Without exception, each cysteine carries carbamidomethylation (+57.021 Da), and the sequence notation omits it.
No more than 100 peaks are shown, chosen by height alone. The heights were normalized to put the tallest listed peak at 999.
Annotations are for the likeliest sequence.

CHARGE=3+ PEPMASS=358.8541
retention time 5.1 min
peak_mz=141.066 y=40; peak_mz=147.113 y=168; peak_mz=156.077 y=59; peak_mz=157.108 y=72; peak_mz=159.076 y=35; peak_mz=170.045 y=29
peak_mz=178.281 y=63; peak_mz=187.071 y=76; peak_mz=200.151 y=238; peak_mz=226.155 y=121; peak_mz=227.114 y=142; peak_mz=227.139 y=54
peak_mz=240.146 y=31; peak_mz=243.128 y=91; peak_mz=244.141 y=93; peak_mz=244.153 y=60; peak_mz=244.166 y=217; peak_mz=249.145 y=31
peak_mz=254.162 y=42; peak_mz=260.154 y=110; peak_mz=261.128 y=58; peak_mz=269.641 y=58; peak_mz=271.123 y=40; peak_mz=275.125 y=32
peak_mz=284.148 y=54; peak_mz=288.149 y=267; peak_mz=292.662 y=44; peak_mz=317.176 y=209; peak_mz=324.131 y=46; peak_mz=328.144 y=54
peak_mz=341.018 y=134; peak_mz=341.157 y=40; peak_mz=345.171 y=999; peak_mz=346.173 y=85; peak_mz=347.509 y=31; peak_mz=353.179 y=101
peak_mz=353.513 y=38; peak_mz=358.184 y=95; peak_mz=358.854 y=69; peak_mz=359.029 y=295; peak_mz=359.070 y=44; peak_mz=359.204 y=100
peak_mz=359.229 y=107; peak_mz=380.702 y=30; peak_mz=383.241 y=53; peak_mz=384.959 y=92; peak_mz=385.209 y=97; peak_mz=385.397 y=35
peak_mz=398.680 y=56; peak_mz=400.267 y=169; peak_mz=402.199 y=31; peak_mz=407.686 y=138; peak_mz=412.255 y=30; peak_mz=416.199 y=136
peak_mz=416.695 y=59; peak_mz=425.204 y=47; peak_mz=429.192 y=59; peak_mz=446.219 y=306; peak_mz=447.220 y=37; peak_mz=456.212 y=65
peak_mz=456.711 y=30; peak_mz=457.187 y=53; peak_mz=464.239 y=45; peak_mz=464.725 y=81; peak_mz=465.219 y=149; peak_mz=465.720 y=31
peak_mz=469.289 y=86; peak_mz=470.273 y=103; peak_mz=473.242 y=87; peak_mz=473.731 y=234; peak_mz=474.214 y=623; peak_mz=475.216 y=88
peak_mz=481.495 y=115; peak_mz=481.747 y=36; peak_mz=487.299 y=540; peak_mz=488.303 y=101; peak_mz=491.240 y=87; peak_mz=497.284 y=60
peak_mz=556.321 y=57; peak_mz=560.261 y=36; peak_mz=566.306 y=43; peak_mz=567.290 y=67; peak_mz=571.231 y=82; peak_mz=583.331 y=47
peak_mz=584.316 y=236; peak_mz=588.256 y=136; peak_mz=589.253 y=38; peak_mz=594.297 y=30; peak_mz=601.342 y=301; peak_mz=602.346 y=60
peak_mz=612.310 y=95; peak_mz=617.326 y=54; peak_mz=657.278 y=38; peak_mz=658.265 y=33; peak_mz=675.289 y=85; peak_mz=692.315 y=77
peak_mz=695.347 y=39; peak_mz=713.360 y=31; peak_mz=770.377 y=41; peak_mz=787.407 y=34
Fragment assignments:
y_1	147.113
internal-GE-CO	159.076
internal-GE	187.071
y_2-H2O	226.155
y_2-NH3	227.139
internal-SR	244.141
y_4 2+	244.153
y_2	244.166
internal-RP	254.162
a_2	260.154
b_2-NH3	271.123
b_2	288.149
y_5-NH3 2+	292.662
a_3	317.176
b_3-NH3	328.144
b_3	345.171
b_3 13C	346.173
prec-NH3 3+	353.179
prec-NH3 3+ 13C	353.513
internal-NSR	358.184
prec 3+	358.854
y_3-NH3	383.241
y_3	400.267
b_7-NH3 2+	407.686
b_7 2+	416.199
a_4	446.219
a_4 13C	447.220
b_8-NH3 2+	456.212
b_8-NH3 2+ 13C	456.711
b_4-NH3	457.187
b_8 2+	464.725
y_4-H2O	469.289
y_4-NH3	470.273
b_4	474.214
b_4 13C	475.216
y_4	487.299
y_4 13C	488.303
a_5	560.261
b_5-NH3	571.231
y_5-H2O	583.331
y_5-NH3	584.316
b_5	588.256
y_5	601.342
y_5 13C	602.346
b_6-H2O	657.278
b_6-NH3	658.265
b_6	675.289
y_6-NH3	713.360
y_7-NH3	770.377
y_7	787.407
Possible sequences: {"RMGENSRPK": "99%"}
Mods: none | Chemical formula: C42H75N17O14S | From protein: Probable ubiquitin carboxyl-terminal hydrolase MINDY-4 (MINDY4, Q4G0A6) | Protein positions: 195-203 | Taxon: Homo sapiens | Observed mass: 1073.540 Da | Residues whose order the peaks leave open: R1-M2

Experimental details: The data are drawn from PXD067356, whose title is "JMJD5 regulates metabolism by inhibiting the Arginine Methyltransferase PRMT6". The study covers Homo sapiens and Mus musculus. Recorded for this sample: genotype: JMJD5 wild type. Protein digestion was performed with trypsin. Acquisition details: instrument Orbitrap Fusion Lumos, fragmentation HCD.